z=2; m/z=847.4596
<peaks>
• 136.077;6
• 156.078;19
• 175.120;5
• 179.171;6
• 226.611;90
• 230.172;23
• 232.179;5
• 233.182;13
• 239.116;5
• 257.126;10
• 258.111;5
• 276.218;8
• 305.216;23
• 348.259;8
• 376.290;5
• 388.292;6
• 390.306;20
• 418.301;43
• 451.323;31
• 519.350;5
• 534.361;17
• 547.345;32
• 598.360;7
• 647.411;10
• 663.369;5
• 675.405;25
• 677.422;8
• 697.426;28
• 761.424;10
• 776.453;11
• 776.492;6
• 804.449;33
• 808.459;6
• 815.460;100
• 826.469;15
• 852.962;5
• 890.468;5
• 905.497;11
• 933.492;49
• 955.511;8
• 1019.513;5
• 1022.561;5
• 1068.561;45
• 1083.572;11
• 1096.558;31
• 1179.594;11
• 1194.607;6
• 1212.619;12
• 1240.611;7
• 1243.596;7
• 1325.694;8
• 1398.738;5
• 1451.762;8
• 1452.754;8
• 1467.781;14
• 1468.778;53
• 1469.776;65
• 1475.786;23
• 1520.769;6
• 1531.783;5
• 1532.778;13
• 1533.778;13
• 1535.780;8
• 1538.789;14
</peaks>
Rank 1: [+304.2071]-LEQEEYM[+15.9949]K[+304.2071]
Assignment confidence: secure, 99%
Not ruled out: none found
Modified residues: a TMTpro tag on the N-terminus, oxidation on M7 and a TMTpro tag on K8; Calculated monoisotopic mass: 1692.8890 Da; Error: +9.3 ppm; Bond coverage: 7 of 7; Residues the ladder does not order: none
Marked peaks:
<peaks>
• 136.077;6 (immonium Y)
• 156.078;19 (none)
• 175.120;5 (none)
• 179.171;6 (none)
• 226.611;90 (none)
• 230.172;23 (none)
• 232.179;5 (none)
• 233.182;13 (none)
• 239.116;5 (none)
• 257.126;10 (none)
• 258.111;5 (none)
• 276.218;8 (none)
• 305.216;23 (intact tag)
• 348.259;8 (none)
• 376.290;5 (none)
• 388.292;6 (none)
• 390.306;20 (a1)
• 418.301;43 (b1)
• 451.323;31 (y1)
• 519.350;5 (a2)
• 534.361;17 (y2-CH4SO)
• 547.345;32 (b2)
• 598.360;7 (y2)
• 647.411;10 (a3)
• 663.369;5 (none)
• 675.405;25 (b3)
• 677.422;8 (none)
• 697.426;28 (y3-CH4SO)
• 761.424;10 (y3)
• 776.453;11 (a4)
• 776.492;6 (none)
• 804.449;33 (b4)
• 808.459;6 (none)
• 815.460;100 (precursor-CH4SO 2+)
• 826.469;15 (y4-CH4SO)
• 852.962;5 (none)
• 890.468;5 (y4)
• 905.497;11 (a5)
• 933.492;49 (b5)
• 955.511;8 (y5-CH4SO)
• 1019.513;5 (y5)
• 1022.561;5 (none)
• 1068.561;45 (a6)
• 1083.572;11 (y6-CH4SO)
• 1096.558;31 (b6)
• 1179.594;11 (b7-CH4SO)
• 1194.607;6 (none)
• 1212.619;12 (y7-CH4SO)
• 1240.611;7 (none)
• 1243.596;7 (b7)
• 1325.694;8 (none)
• 1398.738;5 (none)
• 1451.762;8 (none)
• 1452.754;8 (none)
• 1467.781;14 (none)
• 1468.778;53 (none)
• 1469.776;65 (none)
• 1475.786;23 (none)
• 1520.769;6 (none)
• 1531.783;5 (none)
• 1532.778;13 (none)
• 1533.778;13 (none)
• 1535.780;8 (none)
• 1538.789;14 (none)
</peaks>

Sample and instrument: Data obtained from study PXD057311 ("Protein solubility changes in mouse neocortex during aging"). Species: Mus musculus. Protease: trypsin. How were the spectra acquired? On Orbitrap Exploris 480, using HCD.